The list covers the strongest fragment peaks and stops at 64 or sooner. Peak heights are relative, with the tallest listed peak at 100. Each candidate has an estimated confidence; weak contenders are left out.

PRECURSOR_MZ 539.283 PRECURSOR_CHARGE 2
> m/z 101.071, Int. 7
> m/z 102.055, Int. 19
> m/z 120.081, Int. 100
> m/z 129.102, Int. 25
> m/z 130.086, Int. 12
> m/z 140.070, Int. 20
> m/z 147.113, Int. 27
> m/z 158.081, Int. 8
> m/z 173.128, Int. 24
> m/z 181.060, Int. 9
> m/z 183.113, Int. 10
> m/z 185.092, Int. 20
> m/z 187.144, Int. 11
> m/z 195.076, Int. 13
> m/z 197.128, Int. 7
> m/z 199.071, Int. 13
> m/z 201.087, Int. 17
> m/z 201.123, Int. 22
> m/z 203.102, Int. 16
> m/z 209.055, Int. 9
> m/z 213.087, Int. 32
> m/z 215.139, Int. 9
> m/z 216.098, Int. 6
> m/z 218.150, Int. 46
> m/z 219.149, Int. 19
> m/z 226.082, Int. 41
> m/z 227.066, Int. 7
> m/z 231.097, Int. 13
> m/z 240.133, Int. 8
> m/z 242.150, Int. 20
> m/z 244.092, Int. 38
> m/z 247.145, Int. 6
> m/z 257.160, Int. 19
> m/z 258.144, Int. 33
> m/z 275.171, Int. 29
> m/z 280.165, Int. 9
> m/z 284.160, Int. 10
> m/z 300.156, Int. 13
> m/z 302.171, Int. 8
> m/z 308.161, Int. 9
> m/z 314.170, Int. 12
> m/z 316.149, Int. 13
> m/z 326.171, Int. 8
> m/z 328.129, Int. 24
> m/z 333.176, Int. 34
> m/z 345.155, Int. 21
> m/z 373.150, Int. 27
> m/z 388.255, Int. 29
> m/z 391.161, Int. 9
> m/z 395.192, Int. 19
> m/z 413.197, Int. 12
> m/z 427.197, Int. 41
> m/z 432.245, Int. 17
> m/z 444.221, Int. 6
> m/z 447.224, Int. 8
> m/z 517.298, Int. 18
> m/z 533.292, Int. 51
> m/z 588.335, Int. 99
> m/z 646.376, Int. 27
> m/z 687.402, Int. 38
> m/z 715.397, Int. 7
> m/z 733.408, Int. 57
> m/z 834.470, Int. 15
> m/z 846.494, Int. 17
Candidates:
1. ENFVAEIQK [99%]
Mods: none; Calculated monoisotopic mass: 1076.5502 Da; Share of listed intensity explained: 46%; Source protein: Histidine--tRNA ligase, mitochondrial (HARS2, P49590); Protein positions: 493-501; Protein's organism: Homo sapiens; Order not fixed by the main ion series: E1-N2
Assignments: [(120.081, "imm F"), (588.335, "y5"), (226.082, "b2-18"), (244.092, "b2"), (687.402, "y6"), (258.144, "y2-17"), (388.255, "y3"), (275.171, "y2"), (373.150, "b3-18"), (147.113, "y1"), (129.102, "y1-18"), (102.055, "a1"), (257.160, "y2-18"), (517.298, "y4"), (834.470, "y7"), (300.156, "int(VAE)"), (314.170, "int(AEI)"), (130.086, "y1-17"), (391.161, "b3"), (447.224, "int(FVAE)"), (101.071, "imm Q"), (227.066, "b2-17"), (216.098, "a2")]
Further peaks fit a co-eluting peptide: ETLSLTVDAK (2+, m/z 538.80): y2 218.150, b2 231.097, y3 333.176, y4 432.245, y5 533.292, y6 646.376, y7 733.408, y8 846.494

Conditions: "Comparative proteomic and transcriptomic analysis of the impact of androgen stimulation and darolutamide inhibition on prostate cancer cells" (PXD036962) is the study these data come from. Derived from Homo sapiens. Sample details: strain: VCaP; material: prostate cancer cell line. Protease: trypsin. Spectra were acquired by HCD fragmentation; the instrument was Q Exactive Plus.